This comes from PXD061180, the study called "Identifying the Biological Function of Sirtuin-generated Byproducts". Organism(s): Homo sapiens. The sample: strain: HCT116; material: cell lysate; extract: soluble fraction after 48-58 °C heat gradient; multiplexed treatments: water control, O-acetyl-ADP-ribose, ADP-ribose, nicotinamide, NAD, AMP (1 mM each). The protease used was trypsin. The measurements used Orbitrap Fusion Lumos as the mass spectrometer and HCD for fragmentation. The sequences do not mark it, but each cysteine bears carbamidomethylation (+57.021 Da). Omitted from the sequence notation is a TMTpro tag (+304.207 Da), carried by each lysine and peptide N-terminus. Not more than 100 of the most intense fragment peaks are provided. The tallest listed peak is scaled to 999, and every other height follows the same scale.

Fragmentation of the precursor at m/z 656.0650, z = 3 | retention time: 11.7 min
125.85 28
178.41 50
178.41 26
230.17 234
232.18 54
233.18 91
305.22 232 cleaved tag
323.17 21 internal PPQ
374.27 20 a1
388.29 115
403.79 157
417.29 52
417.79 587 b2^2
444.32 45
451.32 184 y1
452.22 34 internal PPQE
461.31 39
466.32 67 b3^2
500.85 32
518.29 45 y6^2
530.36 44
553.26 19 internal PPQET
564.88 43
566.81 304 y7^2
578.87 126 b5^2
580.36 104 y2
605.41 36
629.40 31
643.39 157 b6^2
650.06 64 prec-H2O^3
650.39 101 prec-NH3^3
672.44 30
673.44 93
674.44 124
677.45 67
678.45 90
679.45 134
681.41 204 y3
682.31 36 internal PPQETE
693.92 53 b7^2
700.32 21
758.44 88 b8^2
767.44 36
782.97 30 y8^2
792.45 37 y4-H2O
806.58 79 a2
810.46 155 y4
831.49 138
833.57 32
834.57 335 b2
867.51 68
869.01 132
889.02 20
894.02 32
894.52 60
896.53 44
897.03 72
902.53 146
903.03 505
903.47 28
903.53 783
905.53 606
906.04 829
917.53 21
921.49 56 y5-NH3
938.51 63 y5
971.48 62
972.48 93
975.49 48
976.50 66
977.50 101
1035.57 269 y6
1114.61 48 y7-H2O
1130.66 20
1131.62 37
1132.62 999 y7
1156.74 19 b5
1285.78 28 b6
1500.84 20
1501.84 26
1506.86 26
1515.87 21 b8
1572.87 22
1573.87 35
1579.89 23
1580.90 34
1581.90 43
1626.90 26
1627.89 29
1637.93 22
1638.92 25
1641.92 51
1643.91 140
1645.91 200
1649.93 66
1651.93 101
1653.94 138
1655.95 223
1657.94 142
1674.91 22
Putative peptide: PKPPQETEK
How sure: confident
Next best: none
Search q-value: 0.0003 | Protein match: RNA-binding protein NOB1 (NOB1, Q9ULX3) | Measured neutral mass: 1965.173 Da | Order taken from the database: none